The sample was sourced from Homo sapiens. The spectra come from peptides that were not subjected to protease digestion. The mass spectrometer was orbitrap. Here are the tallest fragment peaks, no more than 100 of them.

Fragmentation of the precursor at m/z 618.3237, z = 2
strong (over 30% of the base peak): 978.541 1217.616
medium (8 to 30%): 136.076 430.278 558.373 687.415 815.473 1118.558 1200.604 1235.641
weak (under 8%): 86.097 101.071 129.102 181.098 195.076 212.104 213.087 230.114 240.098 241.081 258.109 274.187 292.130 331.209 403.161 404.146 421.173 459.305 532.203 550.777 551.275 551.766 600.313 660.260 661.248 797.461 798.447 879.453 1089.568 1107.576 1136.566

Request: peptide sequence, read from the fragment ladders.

The neutral mass is 1234.633 Da for the 2+ precursor at m/z 618.3237.

The y series is read from the C-terminus and starts from water plus a proton (19.018):
y2 274.187: +255.169 = tentatively R + V, order unknown
y 430.278: +156.091 = tentatively R, or G + V, order unknown
y 558.373: +128.095 = K
y 687.415: +129.042 = E
y 815.473: +128.058 = Q
y 978.541: +163.068 = Y
y 1107.576: +129.035 = E
From the last y ion to the whole peptide (MH+): 128.06 = Q

b-ion ladder, read starting at the N-terminus, from a single proton (1.007):
b2 258.109: +257.102 = tentatively A + W, or E + Q, order unknown
b3 421.173: +163.064 = Y
b 1118.558: +697.385 = an unresolved gap
Step from the last b ion to MH+ less water: 99.07 = V

The complement of y 274.187 lies 156.10 from b 1118.558: R

Reading, N- to C-terminus: QEYQEK<156.091>RV (unresolved stretches are given as masses).

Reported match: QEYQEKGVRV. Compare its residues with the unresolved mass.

- GV: calculated 156.090, observed 156.091
Whole peptide: calculated 1234.631 Da, measured 1234.633.

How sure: very high
Identified fragments: 978.541 -> y8 | 1235.641 -> p | 1118.558 -> b9 | 430.278 -> y4 | 687.415 -> y6 | 558.373 -> y5 | 815.473 -> y7 | 136.076 -> imm(Y) | 258.109 -> b2 | 240.098 -> b2-H2O | 421.173 -> b3 | 230.114 -> a2 | 292.130 -> YQ internal | 551.275 -> b9-NH3^2+ | 101.071 -> a1 | 797.461 -> y7-H2O | 1107.576 -> y9 | 274.187 -> y2 | 404.146 -> b3-NH3 | 241.081 -> b2-NH3 | 532.203 -> b4-NH3 | 798.447 -> y7-NH3 | 661.248 -> b5-NH3 | 1089.568 -> y9-H2O | 403.161 -> b3-H2O | 550.777 -> b9-H2O^2+ | 660.260 -> b5-H2O